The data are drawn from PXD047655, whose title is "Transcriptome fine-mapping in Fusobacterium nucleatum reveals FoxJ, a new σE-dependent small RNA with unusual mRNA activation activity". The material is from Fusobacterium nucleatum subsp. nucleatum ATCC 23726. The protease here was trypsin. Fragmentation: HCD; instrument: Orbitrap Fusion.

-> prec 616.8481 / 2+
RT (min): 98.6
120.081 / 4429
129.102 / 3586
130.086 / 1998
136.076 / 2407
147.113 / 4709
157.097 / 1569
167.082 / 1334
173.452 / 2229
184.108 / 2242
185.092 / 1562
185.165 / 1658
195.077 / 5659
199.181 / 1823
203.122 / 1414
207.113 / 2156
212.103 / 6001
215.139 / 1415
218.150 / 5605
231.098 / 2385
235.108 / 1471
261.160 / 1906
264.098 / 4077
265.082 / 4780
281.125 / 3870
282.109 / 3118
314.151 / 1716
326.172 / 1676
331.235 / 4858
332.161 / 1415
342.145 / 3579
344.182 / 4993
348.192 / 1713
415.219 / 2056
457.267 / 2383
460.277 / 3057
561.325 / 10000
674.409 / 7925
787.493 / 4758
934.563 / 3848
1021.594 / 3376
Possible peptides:
1) NPSFLITELAK (prob. 0.99)
Modified residues: none
Theoretical neutral mass: 1231.6812 Da
Cleavages seen: 9 of 10
Protein: UDP-N-acetylglucosamine 4,6-dehydratase (pseB, D5RFG3)
Explained peaks:
120.081 / 4429 F immonium
129.102 / 3586 y1-H2O
130.086 / 1998 y1-NH3
136.076 / 2407 ?
147.113 / 4709 y1
157.097 / 1569 int PS-CO
167.082 / 1334 int PS-H2O
173.452 / 2229 ?
184.108 / 2242 a2
185.092 / 1562 int PS
185.165 / 1658 ?
195.077 / 5659 b2-NH3
199.181 / 1823 ?
203.122 / 1414 ?
207.113 / 2156 int SF-CO
212.103 / 6001 b2
215.139 / 1415 int IT
218.150 / 5605 y2
231.098 / 2385 int TE
235.108 / 1471 int SF
261.160 / 1906 int FL
264.098 / 4077 ?
265.082 / 4780 ?
281.125 / 3870 b3-H2O
282.109 / 3118 b3-NH3
314.151 / 1716 int PSF-H2O
326.172 / 1676 int ITE-H2O
331.235 / 4858 y3
332.161 / 1415 int PSF
342.145 / 3579 ?
344.182 / 4993 int ITE
348.192 / 1713 int SFL
415.219 / 2056 int TELA
457.267 / 2383 int LITE
460.277 / 3057 y4
561.325 / 10000 y5
674.409 / 7925 y6
787.493 / 4758 y7
934.563 / 3848 y8
1021.594 / 3376 y9